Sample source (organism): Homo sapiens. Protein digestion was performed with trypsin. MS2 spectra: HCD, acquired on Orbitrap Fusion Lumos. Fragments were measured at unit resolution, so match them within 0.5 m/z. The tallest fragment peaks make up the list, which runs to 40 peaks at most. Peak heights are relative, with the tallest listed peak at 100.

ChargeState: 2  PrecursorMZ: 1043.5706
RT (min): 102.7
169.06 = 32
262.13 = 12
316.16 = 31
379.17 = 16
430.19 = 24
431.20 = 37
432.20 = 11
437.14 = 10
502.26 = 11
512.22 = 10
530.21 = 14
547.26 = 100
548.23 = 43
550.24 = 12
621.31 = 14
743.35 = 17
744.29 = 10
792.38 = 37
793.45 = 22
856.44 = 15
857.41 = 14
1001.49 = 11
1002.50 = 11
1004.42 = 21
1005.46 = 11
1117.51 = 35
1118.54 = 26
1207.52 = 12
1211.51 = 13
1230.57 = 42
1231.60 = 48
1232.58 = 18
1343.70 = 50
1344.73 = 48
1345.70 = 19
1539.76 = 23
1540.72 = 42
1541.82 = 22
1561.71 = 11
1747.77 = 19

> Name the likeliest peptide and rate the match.
- HIADLAGNPDLILPVPAFNV (confidence 0.99)

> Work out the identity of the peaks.
379.17: y3, 437.14: b4, 530.21: y5-NH3, 547.26: y5, 548.23: y5 isotope, 550.24: b5, 621.31: b6, 743.35: y7, 744.29: y7 isotope, 792.38: b8, 793.45: b8 isotope, 856.44: y8, 1004.42: b10, 1005.46: b10 isotope, 1117.51: b11, 1118.54: b11 isotope, 1230.57: b12, 1343.70: b13, 1344.73: b13 isotope, 1539.76: b15

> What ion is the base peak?
Identity of m/z 547.26: y5 - the last 5 residues (PAFNV), charge 1+.

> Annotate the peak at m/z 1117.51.
The peak at m/z 1117.51 is the ion b11, which here means the first 11 residues (HIADLAGNPDL), charge 1+.

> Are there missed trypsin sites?
Zero.